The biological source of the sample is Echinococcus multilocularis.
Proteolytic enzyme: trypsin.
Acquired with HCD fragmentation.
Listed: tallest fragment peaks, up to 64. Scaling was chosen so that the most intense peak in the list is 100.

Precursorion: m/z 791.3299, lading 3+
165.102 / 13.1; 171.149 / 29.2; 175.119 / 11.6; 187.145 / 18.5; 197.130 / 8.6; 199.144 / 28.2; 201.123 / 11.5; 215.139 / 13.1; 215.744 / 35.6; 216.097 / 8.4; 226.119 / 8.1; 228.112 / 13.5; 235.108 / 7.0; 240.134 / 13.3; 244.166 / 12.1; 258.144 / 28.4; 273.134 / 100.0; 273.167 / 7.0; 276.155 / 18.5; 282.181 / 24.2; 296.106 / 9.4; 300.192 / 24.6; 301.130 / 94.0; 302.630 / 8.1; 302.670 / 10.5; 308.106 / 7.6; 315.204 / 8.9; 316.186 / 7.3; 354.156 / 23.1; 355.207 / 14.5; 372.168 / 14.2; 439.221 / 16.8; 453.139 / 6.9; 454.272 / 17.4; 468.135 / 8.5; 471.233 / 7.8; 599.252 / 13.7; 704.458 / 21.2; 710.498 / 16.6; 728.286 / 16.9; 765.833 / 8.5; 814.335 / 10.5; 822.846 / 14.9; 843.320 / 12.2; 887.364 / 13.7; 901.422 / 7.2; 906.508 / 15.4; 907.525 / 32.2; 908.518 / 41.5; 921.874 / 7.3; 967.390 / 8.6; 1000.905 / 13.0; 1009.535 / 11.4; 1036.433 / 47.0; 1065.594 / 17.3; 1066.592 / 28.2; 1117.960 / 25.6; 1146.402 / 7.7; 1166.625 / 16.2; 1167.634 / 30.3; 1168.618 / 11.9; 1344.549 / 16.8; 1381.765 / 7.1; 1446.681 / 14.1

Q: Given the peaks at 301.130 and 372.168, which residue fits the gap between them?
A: The distance between the peaks is 71.038, which fits the residue mass of alanine (A), 71.037.

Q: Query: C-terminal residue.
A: It is lysine (K).

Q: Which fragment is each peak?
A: [(235.11, "int YA"), (258.14, "y2-H2O+"), (273.13, "a2+"), (276.16, "y2+"), (301.13, "b2+"), (354.16, "b3-H2O+"), (372.17, "b3+"), (439.22, "y3+"), (471.23, "b4+"), (599.25, "y4+"), (728.29, "y5+"), (814.34, "y13++"), (822.85, "b14++"), (843.32, "y6+"), (887.36, "b15++"), (967.39, "b16++"), (1000.91, "y16++"), (1036.43, "y17++"), (1117.96, "y18++"), (1146.40, "y9+")]

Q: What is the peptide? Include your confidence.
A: HYAVNC[+57.0215]PLRDGMDDEC[+57.0215]YEK - confident